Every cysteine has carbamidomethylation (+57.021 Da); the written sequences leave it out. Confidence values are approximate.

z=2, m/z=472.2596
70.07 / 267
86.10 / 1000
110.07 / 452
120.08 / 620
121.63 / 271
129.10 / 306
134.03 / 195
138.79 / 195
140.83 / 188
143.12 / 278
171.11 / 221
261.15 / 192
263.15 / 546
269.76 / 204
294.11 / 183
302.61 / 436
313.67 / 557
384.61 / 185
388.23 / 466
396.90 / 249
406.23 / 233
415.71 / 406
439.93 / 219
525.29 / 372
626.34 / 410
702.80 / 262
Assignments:
* 388.23 = y4
* 525.29 = y5 +H
* 263.15 = y5++
* 626.34 = y6 +T
* 313.67 = y6++
* 415.71 = y8++ +GF
* 171.11 = b2 +IG
* 143.12 = a2
* 86.10 = immonium L/I
* 110.07 = immonium H
* 120.08 = immonium F
Sequence: IGFTHGVGR (99%)
Modifications: none | Molecular formula: C42H66N14O11 | Calculated mass: 942.5035 Da | Precursor mass error: +1.2 ppm | Backbone bonds with an ion: 5 of 8 | From protein: Argininosuccinate synthase (ASPBRDRAFT_46323, A0A1L9UBH9) | Observed mass: 942.505 Da

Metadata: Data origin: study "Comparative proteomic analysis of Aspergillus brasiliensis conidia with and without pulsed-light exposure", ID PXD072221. The analysed material came from Aspergillus brasiliensis CBS 101740. Recorded for this sample: strain: CBS 101740; material: conidia; treatment: untreated control; dose: 0 J/cm2. Proteins were subjected to digestion with trypsin. The instrument in this experiment was Q Exactive HF.